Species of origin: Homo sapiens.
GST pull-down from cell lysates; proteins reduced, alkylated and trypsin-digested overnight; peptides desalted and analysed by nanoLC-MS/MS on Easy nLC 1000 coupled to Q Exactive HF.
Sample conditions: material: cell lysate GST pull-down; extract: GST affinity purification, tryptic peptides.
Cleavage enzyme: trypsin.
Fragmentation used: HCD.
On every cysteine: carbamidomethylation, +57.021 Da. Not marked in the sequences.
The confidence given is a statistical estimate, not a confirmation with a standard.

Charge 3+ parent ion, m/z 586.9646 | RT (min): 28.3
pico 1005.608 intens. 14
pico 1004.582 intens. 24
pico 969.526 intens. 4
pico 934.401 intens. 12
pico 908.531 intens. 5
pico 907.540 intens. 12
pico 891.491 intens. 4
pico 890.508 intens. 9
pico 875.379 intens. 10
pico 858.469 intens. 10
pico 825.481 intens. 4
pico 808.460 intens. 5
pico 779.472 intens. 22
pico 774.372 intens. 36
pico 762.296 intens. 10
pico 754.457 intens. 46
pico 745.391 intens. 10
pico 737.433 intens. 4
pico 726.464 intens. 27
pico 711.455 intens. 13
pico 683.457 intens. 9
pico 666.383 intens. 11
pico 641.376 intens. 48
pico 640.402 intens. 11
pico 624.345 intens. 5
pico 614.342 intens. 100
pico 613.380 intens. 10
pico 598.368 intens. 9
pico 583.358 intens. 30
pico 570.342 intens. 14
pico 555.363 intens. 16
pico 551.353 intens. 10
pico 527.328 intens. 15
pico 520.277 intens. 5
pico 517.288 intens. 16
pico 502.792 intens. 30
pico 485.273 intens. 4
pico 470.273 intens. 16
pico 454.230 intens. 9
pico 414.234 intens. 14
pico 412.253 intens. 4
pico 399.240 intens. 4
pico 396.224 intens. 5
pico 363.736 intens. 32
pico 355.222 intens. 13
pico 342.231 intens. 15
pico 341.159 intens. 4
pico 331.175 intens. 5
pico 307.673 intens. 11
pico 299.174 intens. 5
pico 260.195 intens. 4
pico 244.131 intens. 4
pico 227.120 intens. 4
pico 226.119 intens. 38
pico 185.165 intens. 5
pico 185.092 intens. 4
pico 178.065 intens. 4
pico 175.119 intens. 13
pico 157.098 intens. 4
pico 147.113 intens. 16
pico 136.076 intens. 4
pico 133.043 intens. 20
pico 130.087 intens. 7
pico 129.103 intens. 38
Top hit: GDKILLNACCPGWVR 0.99
Monoisotopic mass: 1757.8705 Da | Error: +0.8 ppm | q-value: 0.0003 | From protein: Carbonyl reductase [NADPH] 1 (CBR1, P16152) | Location: 218-232 | Taxon: Homo sapiens | Observed mass: 1757.872 Da | Residues whose order the peaks leave open: G1-I4, N7-A8, G12-V14
Interpreted peaks: Imm-C(cam) = 133.043; y1 = 175.119; int LNA = 299.174; y5^2 = 307.673; int PGW = 341.159; b4-18 = 396.224; int LLNA = 412.253; b4 = 414.234; y4 = 517.288; y5 = 614.342; b6 = 640.402; y6 = 774.372; b8-17 = 808.460; b8 = 825.481; y7 = 934.401